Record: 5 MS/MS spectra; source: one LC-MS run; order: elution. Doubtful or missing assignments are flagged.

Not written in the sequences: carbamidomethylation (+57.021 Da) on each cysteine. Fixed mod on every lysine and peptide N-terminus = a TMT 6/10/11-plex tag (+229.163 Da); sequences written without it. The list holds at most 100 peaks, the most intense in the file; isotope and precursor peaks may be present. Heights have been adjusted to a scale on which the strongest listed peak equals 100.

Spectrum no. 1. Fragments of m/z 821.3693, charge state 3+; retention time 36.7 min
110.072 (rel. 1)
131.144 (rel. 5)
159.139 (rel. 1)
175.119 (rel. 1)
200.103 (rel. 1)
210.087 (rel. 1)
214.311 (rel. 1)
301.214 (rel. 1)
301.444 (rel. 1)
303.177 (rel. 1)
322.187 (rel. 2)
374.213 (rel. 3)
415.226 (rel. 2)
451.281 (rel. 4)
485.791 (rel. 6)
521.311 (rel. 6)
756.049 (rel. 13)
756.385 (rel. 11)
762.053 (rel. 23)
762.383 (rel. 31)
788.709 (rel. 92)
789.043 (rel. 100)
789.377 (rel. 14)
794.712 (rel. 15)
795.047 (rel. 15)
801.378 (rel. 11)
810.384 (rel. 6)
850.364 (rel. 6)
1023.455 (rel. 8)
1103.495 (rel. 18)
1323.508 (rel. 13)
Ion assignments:
| m/z | ion |
|---|---|
| 131.14 | reporter |
| 175.12 | y1 |
| 200.10 | internal AQ |
| 303.18 | y2 |
| 374.21 | y3 |
| 451.28 | b5^2+ |
| 485.79 | b6-H3PO4^2+ |
| 521.31 | b7-H3PO4^2+ |
| 788.71 | precursor-H3PO4^3+ |
| 789.04 | precursor-H3PO4^3+ isotope |
| 789.38 | precursor-H3PO4^3+ 2nd isotope |
| 801.38 | b11-H3PO4^2+ |
| 850.36 | b11^2+ |
| 1023.46 | y8 |
| 1323.51 | y10 |
Ranked matches:
* AGKGES[Phospho]AGY[Phospho]MEPYEAQR 85%
Calculated monoisotopic mass: 2461.0792 Da
Explained intensity: 66%

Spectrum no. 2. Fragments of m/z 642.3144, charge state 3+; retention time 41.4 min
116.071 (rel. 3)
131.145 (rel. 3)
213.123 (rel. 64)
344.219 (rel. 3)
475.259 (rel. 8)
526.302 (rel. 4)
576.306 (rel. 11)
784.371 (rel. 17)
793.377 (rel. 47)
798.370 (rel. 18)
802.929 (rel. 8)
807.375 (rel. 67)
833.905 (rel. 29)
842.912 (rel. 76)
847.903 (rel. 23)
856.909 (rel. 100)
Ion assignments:
| m/z | ion |
|---|---|
| 116.07 | y1 |
| 131.15 | reporter |
| 213.12 | y2 |
| 344.22 | b1 |
| 475.26 | b2 |
| 576.31 | b3 |
| 798.37 | b11-H2O^2+ |
| 807.38 | b11^2+ |
| 847.90 | b12-H2O^2+ |
| 856.91 | b12^2+ |
Ranked matches:
* NMTPYRSPPPY[Phospho]VPP 45%
* NMTPY[Phospho]RSPPPYVPP 45%
The peaks do not settle the modification site.

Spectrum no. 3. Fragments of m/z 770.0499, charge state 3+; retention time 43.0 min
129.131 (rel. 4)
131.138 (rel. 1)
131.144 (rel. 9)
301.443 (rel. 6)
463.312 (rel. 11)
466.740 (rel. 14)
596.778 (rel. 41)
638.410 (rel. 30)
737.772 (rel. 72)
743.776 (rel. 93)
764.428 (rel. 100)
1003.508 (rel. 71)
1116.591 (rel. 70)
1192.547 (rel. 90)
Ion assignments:
| m/z | ion |
|---|---|
| 129.13 | reporter |
| 131.14 | reporter |
| 131.14 | reporter |
| 463.31 | y2 |
| 596.78 | y8^2+ |
| 1003.51 | b8 |
| 1116.59 | b9 |
| 1192.55 | y8 |
Ranked matches:
* FSDQAGPAIPTSNSY[Phospho]SK 60%

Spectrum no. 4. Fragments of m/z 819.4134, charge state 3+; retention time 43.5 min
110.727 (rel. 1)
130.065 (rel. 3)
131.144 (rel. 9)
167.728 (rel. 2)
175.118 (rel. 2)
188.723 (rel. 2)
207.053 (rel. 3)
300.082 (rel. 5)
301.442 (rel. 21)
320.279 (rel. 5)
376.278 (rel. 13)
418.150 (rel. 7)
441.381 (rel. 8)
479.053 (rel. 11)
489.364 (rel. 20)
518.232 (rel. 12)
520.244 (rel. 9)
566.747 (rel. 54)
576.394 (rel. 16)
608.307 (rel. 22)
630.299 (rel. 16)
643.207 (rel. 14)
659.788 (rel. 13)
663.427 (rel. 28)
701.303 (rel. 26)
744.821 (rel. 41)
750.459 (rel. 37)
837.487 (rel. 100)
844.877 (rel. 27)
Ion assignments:
| m/z | ion |
|---|---|
| 131.14 | reporter |
| 376.28 | y1 |
| 489.36 | y2 |
| 566.75 | b7^2+ |
| 576.39 | y3 |
| 659.79 | b8^2+ |
| 663.43 | y4 |
| 701.30 | b9-H2O^2+ |
| 744.82 | b10-H2O^2+ |
| 750.46 | y5 |
| 837.49 | y6 |
| 844.88 | b12-H2O^2+ |
Ranked matches:
* RTESAY[Phospho]DWTSLSSSSIK 95%
Calculated monoisotopic mass: 2455.2038 Da
Explained intensity: 73%

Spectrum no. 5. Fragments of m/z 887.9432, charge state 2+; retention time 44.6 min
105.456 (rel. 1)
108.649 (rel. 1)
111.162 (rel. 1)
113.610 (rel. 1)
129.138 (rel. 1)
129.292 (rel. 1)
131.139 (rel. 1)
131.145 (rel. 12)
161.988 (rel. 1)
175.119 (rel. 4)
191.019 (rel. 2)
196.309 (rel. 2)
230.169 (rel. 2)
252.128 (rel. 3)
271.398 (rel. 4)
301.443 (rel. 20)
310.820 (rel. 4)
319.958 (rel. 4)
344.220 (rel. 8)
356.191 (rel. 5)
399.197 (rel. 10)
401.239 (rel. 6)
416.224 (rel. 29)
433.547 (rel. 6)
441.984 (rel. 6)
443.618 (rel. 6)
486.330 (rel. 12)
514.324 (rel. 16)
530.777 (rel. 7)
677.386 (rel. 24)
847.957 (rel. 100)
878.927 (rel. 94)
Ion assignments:
| m/z | ion |
|---|---|
| 129.14 | reporter |
| 131.14 | reporter |
| 131.15 | reporter |
| 175.12 | y1 |
| 344.22 | b1 |
| 399.20 | y4-NH3 |
| 401.24 | b2 |
| 416.22 | y4 |
| 486.33 | a3 |
| 514.32 | b3 |
| 677.39 | b4 |
| 878.93 | precursor-H2O^2+ |
Ranked matches:
* NGLYPAY[Phospho]TGLPGSR 75%
* NGLYPAYT[Phospho]GLPGSR 15%
The peaks do not settle the modification site.

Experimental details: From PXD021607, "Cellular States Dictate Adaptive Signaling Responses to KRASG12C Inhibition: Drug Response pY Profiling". In terms of species, the sample is from Homo sapiens. Recorded for this sample: material: KRAS G12C lung cancer cell lines; genotype: KRAS G12C; extract: phosphotyrosine peptide enrichment (anti-pY-1000 and IMAC). Proteolysis was carried out with trypsin. The experiment used Q Exactive as its mass spectrometer.